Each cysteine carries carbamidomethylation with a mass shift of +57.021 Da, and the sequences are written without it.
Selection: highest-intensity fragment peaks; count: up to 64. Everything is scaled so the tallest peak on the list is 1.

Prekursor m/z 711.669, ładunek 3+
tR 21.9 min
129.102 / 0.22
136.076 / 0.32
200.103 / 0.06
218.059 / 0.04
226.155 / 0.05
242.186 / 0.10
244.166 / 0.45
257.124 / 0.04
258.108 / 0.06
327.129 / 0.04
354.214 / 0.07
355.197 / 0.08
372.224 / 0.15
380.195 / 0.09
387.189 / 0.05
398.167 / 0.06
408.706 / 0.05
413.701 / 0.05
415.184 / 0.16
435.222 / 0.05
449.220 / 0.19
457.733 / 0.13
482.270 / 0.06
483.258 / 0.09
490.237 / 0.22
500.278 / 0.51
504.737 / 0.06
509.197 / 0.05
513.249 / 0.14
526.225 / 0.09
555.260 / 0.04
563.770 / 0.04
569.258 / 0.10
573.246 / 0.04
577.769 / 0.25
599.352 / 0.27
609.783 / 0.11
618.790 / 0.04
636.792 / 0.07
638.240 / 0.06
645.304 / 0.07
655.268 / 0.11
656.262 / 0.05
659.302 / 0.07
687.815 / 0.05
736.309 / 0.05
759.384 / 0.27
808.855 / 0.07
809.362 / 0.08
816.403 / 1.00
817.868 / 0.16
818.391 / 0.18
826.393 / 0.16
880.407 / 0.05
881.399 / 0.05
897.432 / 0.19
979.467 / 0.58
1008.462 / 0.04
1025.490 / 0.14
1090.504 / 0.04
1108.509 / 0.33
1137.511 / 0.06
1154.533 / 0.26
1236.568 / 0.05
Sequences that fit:
1. IKEEPDNAQEYGCVQQPK | 0.99
Elemental formula: C90H141N25O33S
Bonds covered: 10 of 17
Observed mass: 2131.985 Da
Order taken from the database: I1-K2, E3-N7, V14-Q15, P17-K18
Explained peaks: 816.403 [y7], 979.467 [y8], 244.166 [y2], 1108.509 [y9], 136.076 [Y immonium], 759.384 [y6], 599.352 [y5], 1154.533 [b10], 577.769 [b10^2], 129.102 [y1-18], 490.237 [y8^2], 897.432 [b8], 449.220 [b8^2], 826.393 [b7], 372.224 [y3], 1025.490 [b9], 513.249 [b9^2], 655.268 [int. PDNAQE], 609.783 [y10-18^2], 242.186 [b2], 569.258 [b10-17^2], 526.225 [int. PDNAQ], 380.195 [y6^2], 483.258 [y4-17], 355.197 [y3-17], 809.362 [b7-17], 808.855 [b14-17^2], 645.304 [y11-18^2], 354.214 [y3-18], 659.302 [b11^2], 482.270 [y4-18], 504.737 [b9-17^2], 258.108 [int. QE], 1137.511 [b10-17], 398.167 [int. PDNA], 200.103 [int. AQ], 408.706 [y7^2], 880.407 [b8-17], 881.399 [b15^2], 413.701 [b7^2], 687.815 [b12^2], 1236.568 [y10], 387.189 [int. KEE], 226.155 [y2-18], 257.124 [int. QQ], 1090.504 [y9-18], 618.790 [y10^2], 327.129 [int. PDN], 218.059 [int. GC], 1008.462 [b9-17]

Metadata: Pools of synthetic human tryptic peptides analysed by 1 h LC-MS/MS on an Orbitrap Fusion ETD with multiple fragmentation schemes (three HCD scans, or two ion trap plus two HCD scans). Sample details: run type: standard. Peptides were fragmented with HCD. The sample consists of synthetic peptides.